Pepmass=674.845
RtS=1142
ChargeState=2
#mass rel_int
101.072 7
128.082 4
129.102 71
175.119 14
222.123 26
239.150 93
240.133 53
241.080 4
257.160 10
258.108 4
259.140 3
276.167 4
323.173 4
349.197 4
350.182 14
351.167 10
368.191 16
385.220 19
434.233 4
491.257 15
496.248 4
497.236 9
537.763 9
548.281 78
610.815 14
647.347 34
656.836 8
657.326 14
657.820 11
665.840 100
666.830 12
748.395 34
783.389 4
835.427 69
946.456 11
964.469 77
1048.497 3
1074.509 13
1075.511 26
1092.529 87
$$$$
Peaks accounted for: 175.119 y1, 276.167 y2, 434.233 y4, 491.257 y5, 548.281 y6, 647.347 y7, 748.395 y8, 835.427 y9, 964.469 y10, 1092.529 y11, 610.815 y12^2, 257.160 b2, 385.220 b3, 259.140 y2-17, 946.456 y10-18, 1074.509 y11-18, 1075.511 y11-17, 537.763 y11-18^2, 239.150 b2-18, 240.133 b2-17, 368.191 b3-17, 496.248 b4-18, 497.236 b4-17, 101.072 a1, 665.840 prec-18^2, 258.108 internal QE
Possible peptides:
#1 QKQESTVGGGTTR | 99%
Modifications: none | Molecular formula: C53H93N19O22 | Calculated mass: 1347.6743 Da | Explained intensity: 81% | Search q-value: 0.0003 | Protein: Collagen alpha-1(XIV) chain (COL14A1, Q05707) | Taxon: Homo sapiens | Neutral mass: 1347.675 Da | Order not fixed by the main ion series: G10-T11

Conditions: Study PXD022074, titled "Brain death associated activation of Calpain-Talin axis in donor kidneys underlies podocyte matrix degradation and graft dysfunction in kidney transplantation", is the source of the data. Species of origin: Homo sapiens. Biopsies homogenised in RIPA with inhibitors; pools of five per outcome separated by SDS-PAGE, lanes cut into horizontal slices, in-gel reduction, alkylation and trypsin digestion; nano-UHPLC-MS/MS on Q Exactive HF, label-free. Peptides were produced with trypsin as the protease. The peptides were measured on Q Exactive HF.